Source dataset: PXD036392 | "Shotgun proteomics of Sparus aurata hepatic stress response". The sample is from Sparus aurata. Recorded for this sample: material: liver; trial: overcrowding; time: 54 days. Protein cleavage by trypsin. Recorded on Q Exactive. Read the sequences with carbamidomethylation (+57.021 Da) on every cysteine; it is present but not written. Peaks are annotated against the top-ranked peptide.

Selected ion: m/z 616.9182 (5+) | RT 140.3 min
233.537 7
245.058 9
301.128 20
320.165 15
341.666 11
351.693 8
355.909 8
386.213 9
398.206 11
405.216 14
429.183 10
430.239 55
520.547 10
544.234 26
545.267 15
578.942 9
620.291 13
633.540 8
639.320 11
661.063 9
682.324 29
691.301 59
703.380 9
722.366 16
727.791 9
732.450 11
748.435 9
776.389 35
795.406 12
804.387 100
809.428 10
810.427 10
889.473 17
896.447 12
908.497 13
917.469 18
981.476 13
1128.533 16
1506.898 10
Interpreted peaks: y4 (430.24), y5 (545.27), y6 (682.32), y6²⁺ (341.67), y7 (795.41), y7²⁺ (398.21), y9 (981.48), y10 (1128.53), b4 (544.23), b5 (691.30), b6 (804.39), b7 (917.47), y11-NH3²⁺ (620.29), a6 (776.39), a7 (889.47), int. YH (301.13), int. YHQ (429.18), int. PIYHQ (639.32)
Top hit: EREEFLLPIYHQVAVQFADLHDTPGR
Reliability: probable
Lower-ranked matches: none close
Molecular formula: C140H210N38O41
Precursor error: +1.0 ppm
Explained intensity: 69%
Taxon: Sparus aurata